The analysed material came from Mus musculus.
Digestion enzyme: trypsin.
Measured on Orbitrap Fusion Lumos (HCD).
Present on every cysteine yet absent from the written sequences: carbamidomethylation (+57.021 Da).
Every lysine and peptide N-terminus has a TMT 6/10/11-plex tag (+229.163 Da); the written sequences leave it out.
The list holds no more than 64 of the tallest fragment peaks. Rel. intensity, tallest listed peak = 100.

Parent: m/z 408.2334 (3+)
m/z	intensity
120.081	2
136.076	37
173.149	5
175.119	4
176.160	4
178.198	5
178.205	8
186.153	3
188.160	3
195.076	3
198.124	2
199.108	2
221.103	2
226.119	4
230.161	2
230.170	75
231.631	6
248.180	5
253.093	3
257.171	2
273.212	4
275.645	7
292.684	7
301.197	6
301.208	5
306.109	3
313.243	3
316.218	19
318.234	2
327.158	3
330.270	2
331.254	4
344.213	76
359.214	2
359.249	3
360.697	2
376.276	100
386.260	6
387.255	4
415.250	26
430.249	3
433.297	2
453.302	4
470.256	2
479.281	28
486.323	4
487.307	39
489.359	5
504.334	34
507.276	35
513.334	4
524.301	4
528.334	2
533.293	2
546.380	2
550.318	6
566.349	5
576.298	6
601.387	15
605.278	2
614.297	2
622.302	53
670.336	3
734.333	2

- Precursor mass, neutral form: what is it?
  That works out to 1221.678 Da: (m/z − 1.00728) × 3.

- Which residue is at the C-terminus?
  K = lysine.

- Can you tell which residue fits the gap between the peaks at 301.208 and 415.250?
  Measured gap 114.042 versus residue mass 114.043: a match to asparagine (N).

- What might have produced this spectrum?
  ANM(+15.99)DGLK
Certainty: secure, 98%

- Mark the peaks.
  376.276 y(1), 230.170 tag ion, 415.250 b(2), 301.208 b(1), 489.359 y(2), 273.212 a(1), 387.255 a(2), 359.249 y(1)-NH3, 670.336 b(5)-CH4SO, 546.380 y(3), 734.333 b(5)

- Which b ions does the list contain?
  b1, b2 and b5.